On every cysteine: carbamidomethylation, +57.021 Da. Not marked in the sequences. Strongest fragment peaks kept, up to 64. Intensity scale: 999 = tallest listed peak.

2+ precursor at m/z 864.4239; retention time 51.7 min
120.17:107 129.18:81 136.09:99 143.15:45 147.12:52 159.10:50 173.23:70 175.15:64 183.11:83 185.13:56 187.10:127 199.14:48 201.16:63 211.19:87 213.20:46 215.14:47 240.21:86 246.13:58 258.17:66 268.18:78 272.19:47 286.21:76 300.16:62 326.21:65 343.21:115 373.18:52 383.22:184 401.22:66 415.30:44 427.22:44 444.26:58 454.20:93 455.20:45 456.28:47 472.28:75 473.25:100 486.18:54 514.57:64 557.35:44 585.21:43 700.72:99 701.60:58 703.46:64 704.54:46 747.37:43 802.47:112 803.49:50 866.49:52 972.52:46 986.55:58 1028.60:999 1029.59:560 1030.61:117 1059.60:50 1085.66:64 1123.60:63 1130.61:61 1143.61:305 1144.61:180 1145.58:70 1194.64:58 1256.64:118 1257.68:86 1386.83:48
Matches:
* EGVDALDPEVNETLAR (very strong, 99%)
Modifications: none | Chemical formula: C72H118N20O29 | Theoretical neutral mass: 1726.8374 Da | Intensity explained: 58% | Backbone bonds with an ion: 10 of 15 | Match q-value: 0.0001 | Neutral mass: 1726.833 Da
Fragment matches: a(2) (159.10) | y(1) (175.15) | b(2) (187.10) | y(2) (246.13) | a(3) (258.17) | b(3)-H2O (268.18) | b(3) (286.21) | a(4) (373.18) | b(4)-H2O (383.22) | b(4) (401.22) | a(5) (444.26) | b(5)-H2O (454.20) | b(5) (472.28) | a(6) (557.35) | b(6) (585.21) | y(6) (703.46) | y(7) (802.47) | y(7) isotope (803.49) | y(9) (1028.60) | y(9) isotope (1029.59) | y(10) (1143.61) | y(10) isotope (1144.61) | y(11) (1256.64) | y(11) isotope (1257.68)

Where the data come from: Organism: Exaiptasia diaphana. Conditions of this sample: material: host tissue fraction (symbionts removed). The peptides result from digestion with trypsin. Tandem mass spectra were obtained on Orbitrap Fusion Lumos by means of HCD fragmentation. Fragments were measured at unit resolution, so match them within 0.5 m/z.